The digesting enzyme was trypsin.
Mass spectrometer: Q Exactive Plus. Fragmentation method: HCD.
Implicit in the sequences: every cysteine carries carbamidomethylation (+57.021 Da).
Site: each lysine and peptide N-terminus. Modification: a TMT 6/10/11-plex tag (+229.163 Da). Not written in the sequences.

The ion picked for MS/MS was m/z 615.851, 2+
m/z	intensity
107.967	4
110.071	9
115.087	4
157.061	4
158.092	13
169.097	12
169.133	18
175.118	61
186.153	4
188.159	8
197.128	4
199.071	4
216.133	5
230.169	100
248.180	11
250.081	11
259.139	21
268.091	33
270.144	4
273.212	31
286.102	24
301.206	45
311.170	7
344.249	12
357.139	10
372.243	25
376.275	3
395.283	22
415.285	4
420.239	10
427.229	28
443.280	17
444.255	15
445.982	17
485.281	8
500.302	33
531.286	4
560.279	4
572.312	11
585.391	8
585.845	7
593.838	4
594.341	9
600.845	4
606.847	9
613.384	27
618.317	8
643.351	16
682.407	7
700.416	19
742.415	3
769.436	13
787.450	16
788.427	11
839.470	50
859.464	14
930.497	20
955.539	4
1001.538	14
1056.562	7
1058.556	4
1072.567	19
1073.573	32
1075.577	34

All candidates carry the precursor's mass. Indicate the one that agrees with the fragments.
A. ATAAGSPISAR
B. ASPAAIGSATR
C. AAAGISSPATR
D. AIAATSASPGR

C; AAAGISSPATR. Count the b and y ions that match: 3 for A, 4 for B, 15 for C and 3 for D.

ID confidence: confident, 99%
Matched peaks: 158.092 = y1-NH3 | 169.097 = int(PA) | 175.118 = y1 | 230.169 = tag ion | 259.139 = y2-NH3 | 270.144 = int(PAT) | 273.212 = a1 | 301.206 = b1 | 344.249 = a2 | 372.243 = b2 | 415.285 = a3 | 427.229 = y4-NH3 | 443.280 = b3 | 444.255 = y4 | 500.302 = b4 | 531.286 = y5 | 585.391 = a5 | 606.847 = prec-H2O(2+) | 613.384 = b5 | 618.317 = y6 | 682.407 = b6-H2O | 700.416 = b6 | 769.436 = b7-H2O | 787.450 = b7 | 788.427 = y8 | 859.464 = y9 | 930.497 = y10 | 955.539 = b9